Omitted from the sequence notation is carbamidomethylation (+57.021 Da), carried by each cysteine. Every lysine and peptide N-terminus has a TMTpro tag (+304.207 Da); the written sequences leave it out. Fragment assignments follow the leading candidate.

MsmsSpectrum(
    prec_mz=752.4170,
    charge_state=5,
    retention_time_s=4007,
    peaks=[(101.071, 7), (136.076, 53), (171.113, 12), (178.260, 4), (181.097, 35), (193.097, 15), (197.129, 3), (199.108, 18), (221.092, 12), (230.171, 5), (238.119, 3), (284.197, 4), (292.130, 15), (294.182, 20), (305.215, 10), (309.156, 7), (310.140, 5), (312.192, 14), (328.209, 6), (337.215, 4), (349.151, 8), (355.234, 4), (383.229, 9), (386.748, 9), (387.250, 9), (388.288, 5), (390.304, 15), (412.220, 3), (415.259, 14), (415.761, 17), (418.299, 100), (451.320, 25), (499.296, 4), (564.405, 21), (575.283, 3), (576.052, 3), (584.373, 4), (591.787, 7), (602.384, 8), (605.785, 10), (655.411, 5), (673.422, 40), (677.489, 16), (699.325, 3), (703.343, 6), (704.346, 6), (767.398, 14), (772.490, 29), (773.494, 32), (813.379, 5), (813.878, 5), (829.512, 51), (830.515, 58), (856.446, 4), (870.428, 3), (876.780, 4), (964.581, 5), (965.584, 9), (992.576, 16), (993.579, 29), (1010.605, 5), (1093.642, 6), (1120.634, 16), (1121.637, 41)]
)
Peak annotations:
451.320 → y1
564.405 → y2
677.489 → y3
499.296 → b2
856.446 → b5
605.785 → b8++
813.379 → b11++
767.398 → b14+++
101.071 → immonium Q
305.215 → cleaved tag
813.878 → b11++ M+1
Call: GHIEDCGHWTQIEKPTEVNQILIK
Probability: 0.90
Modified residues: only the fixed ones
Calculated monoisotopic mass: 3757.0443 Da
Precursor error: +1.1 ppm
Matched intensity: 13%
Backbone bonds with an ion: 8 of 23
Neutral mass: 3757.049 Da
Order not fixed by the main ion series: G1-H2, I3-D5, C6-H8, W9-Q11, I12-K14, P15-I21

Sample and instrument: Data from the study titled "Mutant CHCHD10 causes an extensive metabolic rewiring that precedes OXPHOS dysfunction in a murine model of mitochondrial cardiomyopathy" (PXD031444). The sample derives from Mus musculus. Conditions of this sample: material: heart. Protease for the digest: trypsin. The fragmentation method was HCD, and the measurements were made on Orbitrap Fusion Lumos.